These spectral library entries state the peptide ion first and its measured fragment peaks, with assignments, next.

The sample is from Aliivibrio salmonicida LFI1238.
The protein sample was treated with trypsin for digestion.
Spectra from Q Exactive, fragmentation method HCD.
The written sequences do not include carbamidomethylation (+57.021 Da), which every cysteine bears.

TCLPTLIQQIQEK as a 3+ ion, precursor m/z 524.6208
peak_mz=119.082, rel=5
peak_mz=120.081, rel=8
peak_mz=127.087, rel=80
peak_mz=129.066, rel=3
peak_mz=129.102, rel=7, label=y1-H2O
peak_mz=130.065, rel=7
peak_mz=130.086, rel=4, label=y1-NH3
peak_mz=131.118, rel=2
peak_mz=132.081, rel=15
peak_mz=136.076, rel=4
peak_mz=147.113, rel=6, label=y1
peak_mz=158.092, rel=3
peak_mz=159.092, rel=20
peak_mz=170.060, rel=4
peak_mz=171.113, rel=1
peak_mz=173.128, rel=1
peak_mz=175.119, rel=14
peak_mz=181.097, rel=4
peak_mz=183.149, rel=1
peak_mz=187.087, rel=40
peak_mz=197.128, rel=3
peak_mz=199.108, rel=3
peak_mz=199.181, rel=2
peak_mz=201.123, rel=4
peak_mz=213.139, rel=4
peak_mz=215.139, rel=1
peak_mz=225.123, rel=3
peak_mz=227.048, rel=1
peak_mz=239.114, rel=4
peak_mz=240.098, rel=7
peak_mz=241.133, rel=2
peak_mz=242.149, rel=8
peak_mz=245.124, rel=4
peak_mz=255.149, rel=6
peak_mz=257.125, rel=3
peak_mz=258.108, rel=3
peak_mz=258.145, rel=5, label=y2-H2O
peak_mz=258.160, rel=44
peak_mz=262.085, rel=11, label=b2
peak_mz=262.151, rel=4
peak_mz=272.123, rel=5
peak_mz=272.175, rel=7
peak_mz=273.179, rel=7
peak_mz=276.155, rel=5, label=y2
peak_mz=284.160, rel=7
peak_mz=286.140, rel=2
peak_mz=286.155, rel=46
peak_mz=294.181, rel=7
peak_mz=300.171, rel=3
peak_mz=308.160, rel=2
peak_mz=312.191, rel=6
peak_mz=325.187, rel=2
peak_mz=352.198, rel=3
peak_mz=353.181, rel=5
peak_mz=357.159, rel=2, label=b3-H2O
peak_mz=358.207, rel=5
peak_mz=370.208, rel=4
peak_mz=375.169, rel=13, label=b3
peak_mz=375.234, rel=7
peak_mz=378.205, rel=7, label=y6-H2O^2+
peak_mz=386.203, rel=7, label=y3-H2O
peak_mz=387.187, rel=8, label=y3-NH3
peak_mz=387.211, rel=2, label=y6^2+
peak_mz=395.230, rel=2
peak_mz=404.213, rel=7, label=y3
peak_mz=413.239, rel=2
peak_mz=425.275, rel=3
peak_mz=440.286, rel=2
peak_mz=443.232, rel=2
peak_mz=465.251, rel=3
peak_mz=465.750, rel=9
peak_mz=475.306, rel=3
peak_mz=482.261, rel=3
peak_mz=517.299, rel=10, label=y4
peak_mz=531.325, rel=31
peak_mz=532.328, rel=50
peak_mz=537.249, rel=2
peak_mz=555.258, rel=6, label=b5-H2O
peak_mz=573.269, rel=5, label=b5
peak_mz=595.344, rel=3
peak_mz=627.348, rel=4, label=y5-H2O
peak_mz=628.329, rel=5, label=y5-NH3
peak_mz=645.357, rel=8, label=y5
peak_mz=646.352, rel=24
peak_mz=647.354, rel=43
peak_mz=658.357, rel=3, label=a6
peak_mz=668.340, rel=7, label=b6-H2O
peak_mz=686.354, rel=8, label=b6
peak_mz=738.376, rel=2
peak_mz=742.428, rel=3
peak_mz=743.427, rel=4
peak_mz=755.403, rel=5, label=y6-H2O
peak_mz=756.387, rel=14, label=y6-NH3
peak_mz=759.435, rel=26
peak_mz=760.438, rel=82
peak_mz=761.440, rel=100
peak_mz=773.415, rel=11, label=y6
peak_mz=886.498, rel=2, label=y7
peak_mz=946.516, rel=5
peak_mz=947.520, rel=16
Certainty: 0.99

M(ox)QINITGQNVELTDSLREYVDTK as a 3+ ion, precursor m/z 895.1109
peak_mz=184.072, rel=6
peak_mz=186.087, rel=7, label=internal-GQ
peak_mz=186.124, rel=6, label=internal-NV-CO
peak_mz=195.076, rel=12
peak_mz=197.128, rel=6, label=internal-IT-H2O
peak_mz=200.139, rel=21, label=internal-IN-CO
peak_mz=201.123, rel=4, label=internal-SL
peak_mz=212.103, rel=26, label=b2-CH4SO
peak_mz=214.118, rel=5, label=internal-NV
peak_mz=215.139, rel=7, label=internal-IT
peak_mz=228.134, rel=27, label=internal-IN
peak_mz=230.150, rel=15, label=y2-H2O
peak_mz=237.123, rel=12
peak_mz=243.108, rel=5, label=internal-QN
peak_mz=248.160, rel=100, label=y2
peak_mz=251.150, rel=10
peak_mz=258.091, rel=9, label=b2-H2O
peak_mz=259.075, rel=31, label=b2-NH3
peak_mz=262.155, rel=5
peak_mz=265.118, rel=7
peak_mz=270.145, rel=5
peak_mz=276.101, rel=95, label=b2
peak_mz=280.129, rel=10
peak_mz=283.103, rel=5
peak_mz=287.135, rel=8, label=internal-TGQ
peak_mz=290.150, rel=4
peak_mz=297.156, rel=7
peak_mz=300.130, rel=7, label=internal-GQN
peak_mz=307.176, rel=6
peak_mz=308.160, rel=6
peak_mz=311.171, rel=4, label=internal-NIT-H2O
peak_mz=325.187, rel=33, label=b3-CH4SO
peak_mz=326.153, rel=6
peak_mz=329.182, rel=5, label=internal-NIT
peak_mz=339.166, rel=7
peak_mz=341.218, rel=6, label=internal-INI
peak_mz=343.161, rel=7, label=internal-NVE
peak_mz=349.150, rel=5
peak_mz=361.190, rel=8, label=a3
peak_mz=363.187, rel=24, label=y3
peak_mz=371.175, rel=8, label=b3-H2O
peak_mz=372.158, rel=5, label=b3-NH3
peak_mz=384.150, rel=5
peak_mz=384.188, rel=4
peak_mz=389.185, rel=77, label=b3
peak_mz=394.172, rel=5
peak_mz=401.178, rel=9, label=internal-TGQN
peak_mz=422.204, rel=5
peak_mz=439.230, rel=6, label=b4-CH4SO
peak_mz=455.225, rel=4
peak_mz=458.206, rel=4
peak_mz=462.258, rel=8, label=y4
peak_mz=468.191, rel=6
peak_mz=475.234, rel=5, label=a4
peak_mz=483.218, rel=6
peak_mz=486.201, rel=5, label=b4-NH3
peak_mz=500.247, rel=9
peak_mz=503.228, rel=25, label=b4
peak_mz=552.315, rel=6, label=b5-CH4SO
peak_mz=588.319, rel=4, label=a5
peak_mz=611.277, rel=5
peak_mz=616.312, rel=15, label=b5
peak_mz=625.320, rel=6, label=y5
peak_mz=735.929, rel=8
peak_mz=784.893, rel=4, label=y13^2+
peak_mz=785.395, rel=4, label=y13^2+ iso1
peak_mz=863.425, rel=10
peak_mz=891.450, rel=7, label=y15^2+
peak_mz=910.463, rel=6, label=y7
peak_mz=983.989, rel=15, label=y17^2+
peak_mz=984.491, rel=22, label=y17^2+ iso1
peak_mz=1026.007, rel=7, label=y18-NH3^2+
peak_mz=1034.514, rel=36, label=y18^2+
peak_mz=1079.500, rel=8
peak_mz=1091.055, rel=11, label=y19^2+
peak_mz=1110.579, rel=23, label=y9
peak_mz=1139.566, rel=7, label=y20-NH3^2+
peak_mz=1148.077, rel=18, label=y20^2+
peak_mz=1192.582, rel=7
peak_mz=1204.620, rel=9, label=y21^2+
peak_mz=1216.659, rel=4
peak_mz=1225.606, rel=12, label=y10
peak_mz=1271.722, rel=5
peak_mz=1321.628, rel=10
peak_mz=1326.654, rel=23, label=y11
peak_mz=1420.696, rel=4
peak_mz=1421.718, rel=6, label=y12-H2O
peak_mz=1439.737, rel=20, label=y12
peak_mz=1534.742, rel=6
peak_mz=1550.771, rel=8, label=y13-H2O
peak_mz=1568.780, rel=25, label=y13
peak_mz=1667.851, rel=7, label=y14
peak_mz=1668.852, rel=9, label=y14 iso1
peak_mz=1719.820, rel=8
peak_mz=1781.893, rel=8, label=y15
peak_mz=1820.869, rel=15
peak_mz=1933.951, rel=5
peak_mz=1966.973, rel=4, label=y17
peak_mz=1967.975, rel=6, label=y17 iso1
peak_mz=2047.995, rel=6
Certainty: 0.99